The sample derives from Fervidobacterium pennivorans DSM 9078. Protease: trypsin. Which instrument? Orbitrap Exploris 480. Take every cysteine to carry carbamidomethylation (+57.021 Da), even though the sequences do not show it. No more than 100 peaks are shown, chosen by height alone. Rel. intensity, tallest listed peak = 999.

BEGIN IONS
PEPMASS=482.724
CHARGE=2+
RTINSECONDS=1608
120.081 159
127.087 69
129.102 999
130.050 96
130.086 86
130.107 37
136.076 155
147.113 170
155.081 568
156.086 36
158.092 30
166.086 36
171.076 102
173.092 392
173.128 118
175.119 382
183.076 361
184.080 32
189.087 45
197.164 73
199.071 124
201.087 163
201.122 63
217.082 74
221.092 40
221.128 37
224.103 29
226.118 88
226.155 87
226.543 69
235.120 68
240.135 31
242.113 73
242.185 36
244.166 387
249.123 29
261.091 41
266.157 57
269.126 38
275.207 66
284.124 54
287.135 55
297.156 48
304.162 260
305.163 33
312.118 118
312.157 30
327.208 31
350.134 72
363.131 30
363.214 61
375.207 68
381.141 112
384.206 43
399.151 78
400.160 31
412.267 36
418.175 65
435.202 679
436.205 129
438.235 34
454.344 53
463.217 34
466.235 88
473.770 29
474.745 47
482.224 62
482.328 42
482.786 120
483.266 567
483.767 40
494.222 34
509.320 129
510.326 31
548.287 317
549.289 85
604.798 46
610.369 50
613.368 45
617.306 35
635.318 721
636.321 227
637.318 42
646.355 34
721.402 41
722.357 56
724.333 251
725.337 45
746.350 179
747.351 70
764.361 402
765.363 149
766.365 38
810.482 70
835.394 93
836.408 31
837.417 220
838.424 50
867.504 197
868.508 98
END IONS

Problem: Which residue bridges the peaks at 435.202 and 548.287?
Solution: The two peaks differ by 113.085; this matches leucine or isoleucine (L/I), residue mass 113.084.

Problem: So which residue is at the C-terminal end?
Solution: Arginine [R].

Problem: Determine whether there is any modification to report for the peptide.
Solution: No, none to report.

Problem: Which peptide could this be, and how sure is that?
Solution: EAESLMER (prob. 99%)

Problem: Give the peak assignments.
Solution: 158.092 y1-NH3, 173.092 a2, 175.119 y1, 183.076 b2-H2O, 184.080 b2-H2O iso1, 201.087 b2, 287.135 y2-NH3, 304.162 y2, 305.163 y2 iso1, 312.118 b3-H2O, 399.151 b4-H2O, 418.175 y3-NH3, 435.202 y3, 436.205 y3 iso1, 548.287 y4, 549.289 y4 iso1, 617.306 y5-H2O, 635.318 y5, 636.321 y5 iso1, 637.318 y5 iso2, 746.350 y6-H2O, 747.351 y6-H2O iso1, 764.361 y6, 765.363 y6 iso1, 766.365 y6 iso2, 835.394 y7
Likely interfering peptide: KLGYEMPK, 2+, precursor 483.26. Ions: 147.113 y1, 242.185 b2, 244.166 y2, 375.207 y3, 722.357 b6, 724.333 y6, 837.417 y7